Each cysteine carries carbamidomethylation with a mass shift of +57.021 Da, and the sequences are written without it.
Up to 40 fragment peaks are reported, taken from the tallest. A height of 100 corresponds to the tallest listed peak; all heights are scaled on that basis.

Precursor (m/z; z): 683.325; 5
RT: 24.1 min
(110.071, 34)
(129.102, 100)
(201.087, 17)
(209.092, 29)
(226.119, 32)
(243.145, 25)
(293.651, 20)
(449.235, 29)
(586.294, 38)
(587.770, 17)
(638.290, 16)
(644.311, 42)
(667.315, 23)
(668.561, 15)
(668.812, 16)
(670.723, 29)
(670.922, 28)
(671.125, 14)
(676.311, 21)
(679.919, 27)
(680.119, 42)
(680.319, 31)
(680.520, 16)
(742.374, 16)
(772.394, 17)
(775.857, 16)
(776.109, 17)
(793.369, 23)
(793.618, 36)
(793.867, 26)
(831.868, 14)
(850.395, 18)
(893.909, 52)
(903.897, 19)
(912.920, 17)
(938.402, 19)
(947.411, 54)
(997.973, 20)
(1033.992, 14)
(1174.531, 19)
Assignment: NKAELADSM(ox)KNEAGIDEGHVIGESESVHSGASK, probability 0.90
Intensity explained: 53%; Bond coverage: 10 of 32; Protein match: Isoform 4 of Microtubule-associated protein 4 (MAP4, P27816-4); Neutral mass: 3411.589 Da; Order taken from the database: N1-K2, A3-D7, S8-A13, G14-I15, D16-H19, G22-E25, S26-V27, S29-K33
Peak annotations:
449.235	y5
586.294	y6
293.651	y6^2
772.394	y8
1174.531	y12
587.770	y12^2
644.311	y13^2
912.920	y18^2
997.973	y20^2
243.145	b2
742.374	b7
676.311	b19^3
129.102	y1-H2O
226.119	b2-NH3
679.919	precursor-NH3^5
110.071	Imm-H
680.119	precursor-NH3^5 13C
680.319	precursor-NH3^5 13C2
680.520	precursor-NH3^5 13C3

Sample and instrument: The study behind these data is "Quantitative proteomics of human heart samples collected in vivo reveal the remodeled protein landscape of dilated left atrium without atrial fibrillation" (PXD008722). The sample under study is from Homo sapiens. The sample: material: right atrium biopsy; clinical group: mitral valve regurgitation; fraction: 7. Digestion protease: trypsin. Recorded with HCD fragmentation (instrument: Q Exactive).